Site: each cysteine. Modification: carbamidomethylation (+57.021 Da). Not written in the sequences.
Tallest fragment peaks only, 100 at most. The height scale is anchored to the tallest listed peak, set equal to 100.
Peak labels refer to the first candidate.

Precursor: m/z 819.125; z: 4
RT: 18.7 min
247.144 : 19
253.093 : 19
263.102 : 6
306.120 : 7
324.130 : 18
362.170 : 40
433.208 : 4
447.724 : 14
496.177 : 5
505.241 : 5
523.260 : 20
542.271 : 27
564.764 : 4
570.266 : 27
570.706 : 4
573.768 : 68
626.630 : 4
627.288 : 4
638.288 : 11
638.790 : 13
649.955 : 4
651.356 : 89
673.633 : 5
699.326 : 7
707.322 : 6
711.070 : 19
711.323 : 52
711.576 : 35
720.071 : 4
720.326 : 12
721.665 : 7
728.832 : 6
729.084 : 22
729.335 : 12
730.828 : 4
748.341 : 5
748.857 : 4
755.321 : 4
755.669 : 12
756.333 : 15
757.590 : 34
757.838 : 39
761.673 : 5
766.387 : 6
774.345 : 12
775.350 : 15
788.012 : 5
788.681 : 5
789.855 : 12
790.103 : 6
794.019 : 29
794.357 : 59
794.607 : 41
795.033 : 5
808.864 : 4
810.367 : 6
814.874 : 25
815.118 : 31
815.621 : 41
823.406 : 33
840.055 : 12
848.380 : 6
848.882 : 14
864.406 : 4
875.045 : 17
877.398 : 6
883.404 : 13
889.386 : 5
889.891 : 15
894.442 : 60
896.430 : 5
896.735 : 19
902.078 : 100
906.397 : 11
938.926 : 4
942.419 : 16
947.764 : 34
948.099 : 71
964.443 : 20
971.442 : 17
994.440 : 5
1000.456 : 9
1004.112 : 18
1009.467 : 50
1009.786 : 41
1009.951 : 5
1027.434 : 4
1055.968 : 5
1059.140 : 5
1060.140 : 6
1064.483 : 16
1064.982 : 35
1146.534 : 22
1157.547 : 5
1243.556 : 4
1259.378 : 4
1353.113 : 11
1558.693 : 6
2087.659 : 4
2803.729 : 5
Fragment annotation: 523.260 = y4 | 651.356 = y5 +K | 766.387 = y6 +D | 823.406 = y7 +G | 894.442 = y8 +A | 447.724 = y8 2+ | 1009.467 = y9 +D | 505.241 = y9 2+ | 1146.534 = y10 +H | 573.768 = y10 2+ | 638.288 = y11 2+ +E | 730.828 = y13 2+ +NA | 774.345 = y14 2+ +S | 889.386 = y16 2+ +TE | 938.926 = y17 2+ +V | 840.055 = y22 3+ | 902.078 = y24 3+ +GE | 947.764 = y25 3+ +H | 971.442 = y26 3+ +A | 728.832 = y26 4+ | 1009.786 = y27 3+ +D | 757.590 = y27 4+ | 794.357 = y28 4+ +F | 247.144 = b2 +VF | 362.170 = b3 +D | 433.208 = b4 +A | 570.266 = b5 +H | 627.288 = b6 +G | 756.333 = b7 +E | 699.326 = b12 2+ | 748.857 = b13 2+ +V | 964.443 = b17 2+ | 1064.483 = b19 2+ +AE | 755.669 = b20 3+ +H | 794.019 = b21 3+ +D | 875.045 = b24 3+ +AGD | 564.764 = y10-H2O 2+ | 994.440 = y18-H2O 2+ | 1055.968 = b19-NH3 2+ | 542.271 = a5 | 814.874 = precursor-NH3 4+ | 253.093 = int. HD | 263.102 = int. FD | 324.130 = int. DAH | 638.790 = y11 2+ M+1 | 757.838 = y27 4+ M+1 | 794.607 = y28 4+ M+1 | 815.118 = precursor-NH3 4+ M+1 | 948.099 = y25 3+ M+1 | 1064.982 = b19 2+ M+1
Candidate sequences:
- VFDAHGEQVEREVTESNAEHDAGDKGQYR (prob. 0.99)
PTMs: none
Monoisotopic mass: 3272.4719 Da
Matched intensity: 71%
Bonds covered: 20 of 28
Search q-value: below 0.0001
Observed mass: 3272.471 Da

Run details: The sample material stems from Aliivibrio salmonicida LFI1238. Sample details: strain: LFI1238; medium: minimal medium with 1% beta-chitin as sole carbon source; time: mid-exponential phase. Digestion enzyme: trypsin. Instrument and fragmentation method: Q Exactive, HCD.